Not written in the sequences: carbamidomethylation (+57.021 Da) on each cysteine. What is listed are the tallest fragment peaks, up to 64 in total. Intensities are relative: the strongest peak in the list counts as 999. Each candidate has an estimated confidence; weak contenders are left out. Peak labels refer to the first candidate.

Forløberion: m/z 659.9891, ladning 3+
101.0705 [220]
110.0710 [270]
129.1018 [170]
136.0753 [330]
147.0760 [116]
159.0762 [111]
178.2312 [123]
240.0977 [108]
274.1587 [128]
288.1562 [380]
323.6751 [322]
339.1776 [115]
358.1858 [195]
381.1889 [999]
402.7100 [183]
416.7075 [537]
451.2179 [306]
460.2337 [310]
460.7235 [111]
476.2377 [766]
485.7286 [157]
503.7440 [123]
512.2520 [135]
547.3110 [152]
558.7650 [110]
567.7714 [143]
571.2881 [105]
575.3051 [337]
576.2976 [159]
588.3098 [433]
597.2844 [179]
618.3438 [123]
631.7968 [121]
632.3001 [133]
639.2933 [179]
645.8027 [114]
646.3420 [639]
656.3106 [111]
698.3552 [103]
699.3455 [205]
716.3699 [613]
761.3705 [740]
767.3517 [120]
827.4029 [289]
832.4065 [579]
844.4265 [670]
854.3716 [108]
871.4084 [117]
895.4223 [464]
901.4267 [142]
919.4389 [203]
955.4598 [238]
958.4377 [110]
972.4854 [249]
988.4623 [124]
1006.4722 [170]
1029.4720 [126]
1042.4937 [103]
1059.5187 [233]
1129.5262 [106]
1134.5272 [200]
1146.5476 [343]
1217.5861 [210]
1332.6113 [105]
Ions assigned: 588.3098 (y5+) | 716.3699 (y6+) | 844.4265 (y7+) | 972.4854 (y8+) | 1059.5187 (y9+) | 1146.5476 (y10+) | 1217.5861 (y11+) | 1332.6113 (y12+) | 339.1776 (b3+) | 476.2377 (b4+) | 575.3051 (b5+) | 288.1562 (b5++) | 646.3420 (b6+) | 323.6751 (b6++) | 761.3705 (b7+) | 381.1889 (b7++) | 832.4065 (b8+) | 416.7075 (b8++) | 919.4389 (b9+) | 1006.4722 (b10+) | 503.7440 (b10++) | 1134.5272 (b11+) | 567.7714 (b11++) | 631.7968 (b12++) | 895.4223 (b16++) | 571.2881 (y5-NH3+) | 698.3552 (y6-H2O+) | 699.3455 (y6-NH3+) | 827.4029 (y7-NH3+) | 955.4598 (y8-NH3+) | 1042.4937 (y9-NH3+) | 1129.5262 (y10-NH3+) | 901.4267 (b9-H2O+) | 451.2179 (b9-H2O++) | 988.4623 (b10-H2O+) | 558.7650 (b11-H2O++) | 547.3110 (a5+) | 618.3438 (a6+) | 159.0762 (internal AS) | 101.0705 (imm(Q)) | 110.0710 (imm(H)) | 632.3001 (b12++ M+1)
Sequence: (pyro)-QARHVADASSQQQQRDLG [0.99]
Modifications: cyclisation to pyroglutamate on the N-terminus
Error: +2.1 ppm
Matched intensity: 79%
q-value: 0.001
From protein: Seed maturation protein (LOC123410380, A0A8I6YNS5)
Organism: Hordeum vulgare

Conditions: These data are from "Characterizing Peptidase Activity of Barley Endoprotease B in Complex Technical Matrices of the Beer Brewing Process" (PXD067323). The study's record names Hordeum vulgare subsp. vulgare and Komagataella phaffii. No protease was used to prepare these peptides. Acquisition details: instrument Orbitrap Fusion Lumos, fragmentation HCD.